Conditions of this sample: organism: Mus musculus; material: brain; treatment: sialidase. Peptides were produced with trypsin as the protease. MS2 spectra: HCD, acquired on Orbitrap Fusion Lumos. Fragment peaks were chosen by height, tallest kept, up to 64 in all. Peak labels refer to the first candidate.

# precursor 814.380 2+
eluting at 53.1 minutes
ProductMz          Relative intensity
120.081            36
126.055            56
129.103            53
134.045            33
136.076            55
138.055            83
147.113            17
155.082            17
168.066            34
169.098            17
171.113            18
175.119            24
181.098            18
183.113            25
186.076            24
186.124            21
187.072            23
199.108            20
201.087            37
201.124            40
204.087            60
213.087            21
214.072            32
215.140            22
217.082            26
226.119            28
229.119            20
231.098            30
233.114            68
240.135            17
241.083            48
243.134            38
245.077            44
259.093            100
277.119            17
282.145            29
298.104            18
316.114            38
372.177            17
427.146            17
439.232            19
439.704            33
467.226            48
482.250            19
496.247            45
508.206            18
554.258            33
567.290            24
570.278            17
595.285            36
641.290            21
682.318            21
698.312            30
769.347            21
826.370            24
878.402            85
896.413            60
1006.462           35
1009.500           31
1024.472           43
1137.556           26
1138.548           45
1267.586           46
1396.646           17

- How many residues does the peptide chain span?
  A total of 18 residues.

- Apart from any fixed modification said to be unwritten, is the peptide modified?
  None to report.

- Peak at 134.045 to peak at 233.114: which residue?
  Observed difference: 99.069. Matching residue: valine (V). Residue mass: 99.068.

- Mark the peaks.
  134.045 y(1), 226.119 b(3), 233.114 y(2), 439.232 a(6), 467.226 b(6), 567.290 a(8), 595.285 b(8), 682.318 b(9), 769.347 b(10), 826.370 b(11), 1006.462 b(13)-H2O, 1024.472 b(13), 1137.556 b(14)

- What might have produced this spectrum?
  GAPPSGGASSGPTIEEVD, probability 99%